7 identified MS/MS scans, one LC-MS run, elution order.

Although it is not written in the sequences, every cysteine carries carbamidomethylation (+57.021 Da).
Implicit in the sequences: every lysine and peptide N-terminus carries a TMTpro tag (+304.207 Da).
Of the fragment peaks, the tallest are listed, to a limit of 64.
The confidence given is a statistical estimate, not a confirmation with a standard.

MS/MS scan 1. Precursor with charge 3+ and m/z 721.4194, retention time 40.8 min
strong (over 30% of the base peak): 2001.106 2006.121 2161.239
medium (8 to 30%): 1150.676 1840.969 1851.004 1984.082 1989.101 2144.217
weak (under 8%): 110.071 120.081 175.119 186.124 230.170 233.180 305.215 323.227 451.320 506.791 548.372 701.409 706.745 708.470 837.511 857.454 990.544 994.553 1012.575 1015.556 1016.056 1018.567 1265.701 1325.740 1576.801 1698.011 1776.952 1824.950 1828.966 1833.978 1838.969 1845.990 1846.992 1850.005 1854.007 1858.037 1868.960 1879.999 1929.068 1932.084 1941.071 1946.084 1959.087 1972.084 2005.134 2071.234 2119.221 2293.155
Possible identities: {"CKDALEETKR": "high"}
Monoisotopic mass: 2161.2347 Da; Bond coverage: 6 of 9; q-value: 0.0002; Order not shown by the fragments: A4-E6, T8-K9
What each peak is:
175.12 y1
305.22 cleaved tag
506.79 b3^2
708.47 y3
837.51 y4
1012.58 b3
1150.68 y7
1265.70 y8
1325.74 b6
1698.01 y9

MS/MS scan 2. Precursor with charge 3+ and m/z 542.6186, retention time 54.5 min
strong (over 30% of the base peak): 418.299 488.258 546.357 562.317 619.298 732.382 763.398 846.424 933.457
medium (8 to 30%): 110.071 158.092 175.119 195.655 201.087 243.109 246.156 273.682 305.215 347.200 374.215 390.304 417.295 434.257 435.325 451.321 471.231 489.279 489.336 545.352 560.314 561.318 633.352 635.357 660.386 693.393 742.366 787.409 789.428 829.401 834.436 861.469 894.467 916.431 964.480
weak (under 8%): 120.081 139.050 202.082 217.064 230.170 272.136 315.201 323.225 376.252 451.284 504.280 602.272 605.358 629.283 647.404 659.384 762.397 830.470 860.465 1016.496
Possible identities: {"IQM[Oxidation]SNLMNQAR": "very high"}
Monoisotopic mass: 1624.8350 Da; Bond coverage: 10 of 10; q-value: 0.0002; Order not shown by the fragments: none
What each peak is:
158.09 y1-NH3
175.12 y1
202.08 int(SN)
243.11 int(NQ)
246.16 y2
305.22 cleaved tag
374.22 y3
390.30 a1
418.30 b1
471.23 y4-NH3
488.26 y4
546.36 b2
602.27 y5-NH3
619.30 y5
693.39 b3
732.38 y6
763.40 b4-NH3
829.40 y7-NH3
830.47 b5-CH4SO
846.42 y7
894.47 b5
916.43 y8-NH3
933.46 y8
1016.50 y9-CH4SO

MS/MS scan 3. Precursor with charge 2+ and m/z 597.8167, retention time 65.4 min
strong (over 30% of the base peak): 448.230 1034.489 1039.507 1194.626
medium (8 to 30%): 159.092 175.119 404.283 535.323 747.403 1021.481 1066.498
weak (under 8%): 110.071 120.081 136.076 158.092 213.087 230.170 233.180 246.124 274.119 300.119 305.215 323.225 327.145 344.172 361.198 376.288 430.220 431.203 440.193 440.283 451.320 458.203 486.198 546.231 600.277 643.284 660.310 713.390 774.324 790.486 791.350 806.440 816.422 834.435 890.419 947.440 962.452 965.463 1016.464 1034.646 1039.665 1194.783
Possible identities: {"VMPDSWR": "very high"}
Monoisotopic mass: 1193.6188 Da; Bond coverage: 5 of 6; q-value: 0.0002; Order not shown by the fragments: P3-D4
What each peak is:
158.09 y1-NH3
159.09 immonium W
175.12 y1
300.12 int(PDS)
305.22 cleaved tag
344.17 y2-NH3
361.20 y2
376.29 a1
404.28 b1
430.22 y3-H2O
431.20 y3-NH3
448.23 y3
486.20 int(PDSW)
535.32 b2
546.23 y4-NH3
643.28 y5-NH3
660.31 y5
747.40 b4
774.32 y6-NH3
791.35 y6
806.44 a5
816.42 b5-H2O
834.44 b5
1194.63 prec

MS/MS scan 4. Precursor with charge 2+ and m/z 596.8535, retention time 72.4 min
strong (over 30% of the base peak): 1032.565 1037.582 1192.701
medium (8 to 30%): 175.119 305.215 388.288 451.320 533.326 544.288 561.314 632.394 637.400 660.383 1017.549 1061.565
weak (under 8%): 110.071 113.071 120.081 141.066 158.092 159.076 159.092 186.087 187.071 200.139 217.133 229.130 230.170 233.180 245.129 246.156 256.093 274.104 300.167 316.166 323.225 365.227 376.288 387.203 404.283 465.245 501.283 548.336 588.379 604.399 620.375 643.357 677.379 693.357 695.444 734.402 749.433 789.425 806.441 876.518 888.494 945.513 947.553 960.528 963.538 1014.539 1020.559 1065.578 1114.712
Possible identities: {"VEVPFAAR": "very high"}
Monoisotopic mass: 1191.6936 Da; Bond coverage: 6 of 7; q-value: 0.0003; Order not shown by the fragments: P4-F5
What each peak is:
120.08 immonium F
158.09 y1-NH3
175.12 y1
229.13 y2-NH3
246.16 y2
300.17 y3-NH3
305.22 cleaved tag
316.17 int(PFA)
376.29 a1
387.20 int(PFAA)
404.28 b1
533.33 b2
544.29 y5-NH3
561.31 y5
604.40 a3
632.39 b3
643.36 y6-NH3
660.38 y6
789.43 y7
876.52 b5
947.55 b6
1192.70 prec

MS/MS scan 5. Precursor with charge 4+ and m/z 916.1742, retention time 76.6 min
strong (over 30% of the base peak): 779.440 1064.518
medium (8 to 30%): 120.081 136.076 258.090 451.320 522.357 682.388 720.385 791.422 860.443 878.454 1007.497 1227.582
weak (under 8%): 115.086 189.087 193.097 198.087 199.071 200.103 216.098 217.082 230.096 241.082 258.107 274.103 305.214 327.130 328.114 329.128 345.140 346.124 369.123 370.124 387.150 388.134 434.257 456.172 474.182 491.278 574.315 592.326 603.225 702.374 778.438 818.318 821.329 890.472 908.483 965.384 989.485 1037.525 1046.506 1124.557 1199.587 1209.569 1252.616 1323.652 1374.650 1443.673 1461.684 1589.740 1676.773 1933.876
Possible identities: {"EGTQASEGYFSQSQEEEFAQSEEPCAK": "very high"}
Monoisotopic mass: 3660.6659 Da; Bond coverage: 23 of 26; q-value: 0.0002; Order not shown by the fragments: Q14-E15, E16-F18
What each peak is:
120.08 immonium F
136.08 immonium Y
189.09 int(SE-CO)
198.09 int(SQ-H2O)
199.07 int(SE-H2O)
200.10 int(QA)
216.10 int(SQ)
217.08 int(SE)
230.10 int(PC-CO)
258.09 int(PC)
258.11 int(QE)
274.10 int(SEG)
305.21 cleaved tag
327.13 int(SQE-H2O)
328.11 int(SEE-H2O)
329.13 int(PCA)
345.14 int(SQE)
346.12 int(SEE)
370.12 int(EEE-H2O)
387.15 int(QEE)
388.13 int(EEE)
434.26 b1
451.32 y1
474.18 int(SQEE)
491.28 b2
522.36 y2
574.32 b3-H2O
592.33 b3
682.39 y3
702.37 b4-H2O
720.39 b4
779.44 y4
791.42 b5
860.44 b6-H2O
878.45 b6
890.47 y5-H2O
908.48 y5
989.49 b7-H2O
1007.50 b7
1037.53 y6
1046.51 b8-H2O
1064.52 b8
1124.56 y7
1199.59 a9
1209.57 b9-H2O
1227.58 b9
1252.62 y8
1323.65 y9
1374.65 b10
1443.67 b11-H2O
1461.68 b11
1589.74 b12
1676.77 b13
1933.88 b15

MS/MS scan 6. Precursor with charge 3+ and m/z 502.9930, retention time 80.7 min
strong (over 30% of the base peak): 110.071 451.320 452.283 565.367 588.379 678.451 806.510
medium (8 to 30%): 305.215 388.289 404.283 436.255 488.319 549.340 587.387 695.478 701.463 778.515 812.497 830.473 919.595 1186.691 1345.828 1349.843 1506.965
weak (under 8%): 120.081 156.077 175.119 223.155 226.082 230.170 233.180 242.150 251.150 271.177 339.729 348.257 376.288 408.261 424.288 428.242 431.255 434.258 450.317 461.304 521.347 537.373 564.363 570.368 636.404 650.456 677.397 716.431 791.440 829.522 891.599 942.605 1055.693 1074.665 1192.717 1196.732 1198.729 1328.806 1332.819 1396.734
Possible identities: {"FLLQLHK": "very high"}
Monoisotopic mass: 1505.9579 Da; Bond coverage: 6 of 6; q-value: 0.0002; Order not shown by the fragments: none
What each peak is:
110.07 immonium H
120.08 immonium F
223.16 int(LH-CO)
242.15 int(LQ)
251.15 int(LH)
305.22 cleaved tag
424.29 a1
451.32 y1
452.28 b1
537.37 a2
565.37 b2
570.37 y2-H2O
588.38 y2
650.46 a3
678.45 b3
701.46 y3
778.52 a4
806.51 b4
812.50 y4-NH3
829.52 y4
891.60 a5
919.60 b5
942.61 y5
1055.69 y6
1506.97 prec

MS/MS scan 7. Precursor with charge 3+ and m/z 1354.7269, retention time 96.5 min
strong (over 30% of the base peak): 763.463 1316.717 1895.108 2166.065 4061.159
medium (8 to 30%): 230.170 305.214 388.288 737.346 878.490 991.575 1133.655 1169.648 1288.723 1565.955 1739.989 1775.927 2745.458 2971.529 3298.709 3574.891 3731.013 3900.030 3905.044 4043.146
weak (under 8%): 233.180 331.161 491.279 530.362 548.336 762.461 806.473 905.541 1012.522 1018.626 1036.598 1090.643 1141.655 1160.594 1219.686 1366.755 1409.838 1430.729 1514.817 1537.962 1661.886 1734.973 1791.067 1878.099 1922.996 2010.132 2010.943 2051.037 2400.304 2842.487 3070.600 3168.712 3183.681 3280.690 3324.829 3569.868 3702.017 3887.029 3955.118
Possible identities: {"GEMDKFPTFNFEDPKFEVLDKPQS": "very high"}
Monoisotopic mass: 4061.1602 Da; Bond coverage: 15 of 23; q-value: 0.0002; Order not shown by the fragments: G1-E2, M3-D4, P7-T8, E12-K15, P22-S24
What each peak is:
305.21 cleaved tag
331.16 y3
491.28 b2
737.35 b4
763.46 y4
806.47 int(PKFE)
878.49 y5
905.54 int(PKFEV)
991.58 y6
1018.63 int(PKFEVL)
1090.64 y7
1141.66 a5
1169.65 b5
1219.69 y8
1288.72 a6
1316.72 b6
1366.76 y9
1514.82 b8
1661.89 b9
1775.93 b10
1878.10 y11-H2O
1923.00 b11

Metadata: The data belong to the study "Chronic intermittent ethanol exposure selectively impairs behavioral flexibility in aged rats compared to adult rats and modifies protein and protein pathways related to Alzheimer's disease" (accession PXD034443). The sample derives from Rattus norvegicus. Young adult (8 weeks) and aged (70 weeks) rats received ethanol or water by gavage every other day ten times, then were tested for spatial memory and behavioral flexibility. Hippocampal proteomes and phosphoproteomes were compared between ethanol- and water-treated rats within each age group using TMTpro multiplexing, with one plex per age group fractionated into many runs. Sample conditions: material: hippocampus; time: young adult (8 weeks old at start); tmt mix: ethanol gavage and water gavage rats; fraction: 5. Digested with trypsin. Measurements were performed with Q Exactive HF as the instrument.